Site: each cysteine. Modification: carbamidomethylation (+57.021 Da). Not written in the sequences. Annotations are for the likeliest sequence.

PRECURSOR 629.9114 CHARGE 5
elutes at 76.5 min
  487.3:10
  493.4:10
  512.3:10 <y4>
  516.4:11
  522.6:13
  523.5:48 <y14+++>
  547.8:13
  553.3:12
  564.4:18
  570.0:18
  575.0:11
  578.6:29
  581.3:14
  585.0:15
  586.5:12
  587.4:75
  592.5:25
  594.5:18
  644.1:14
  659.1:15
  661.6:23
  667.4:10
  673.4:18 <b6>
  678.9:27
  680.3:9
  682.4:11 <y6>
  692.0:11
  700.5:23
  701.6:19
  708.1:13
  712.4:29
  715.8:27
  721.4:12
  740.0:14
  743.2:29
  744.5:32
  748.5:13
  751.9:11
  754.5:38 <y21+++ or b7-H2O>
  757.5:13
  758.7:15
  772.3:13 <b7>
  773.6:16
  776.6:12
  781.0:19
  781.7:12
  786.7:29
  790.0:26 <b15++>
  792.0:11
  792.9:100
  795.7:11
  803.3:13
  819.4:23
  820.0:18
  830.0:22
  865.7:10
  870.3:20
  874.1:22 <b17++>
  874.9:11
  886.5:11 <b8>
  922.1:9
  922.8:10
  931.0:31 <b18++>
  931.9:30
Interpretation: DGEKWGVNVQPHSGSPANLQAYQAVMKPH 90%
Calculated monoisotopic mass: 3144.5200 Da
Error: +0.2 ppm
Explained intensity: 18%
Bond coverage: 8 of 28
From protein: Serine hydroxymethyltransferase, mitochondrial (shm2, Q10104)
Species: Schizosaccharomyces pombe
Observed mass: 3144.521 Da

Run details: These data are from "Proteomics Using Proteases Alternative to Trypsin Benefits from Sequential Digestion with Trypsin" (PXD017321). Species sampled: Schizosaccharomyces pombe OY26. Experimental condition: strain: oy26; material: whole cell lysate; extract: in-gel digest with AspN. Proteins were cut into peptides with Asp-N. Instrument: LTQ Orbitrap Elite (fragmentation by CID). The fragment scans are low resolution (about ±0.5 m/z).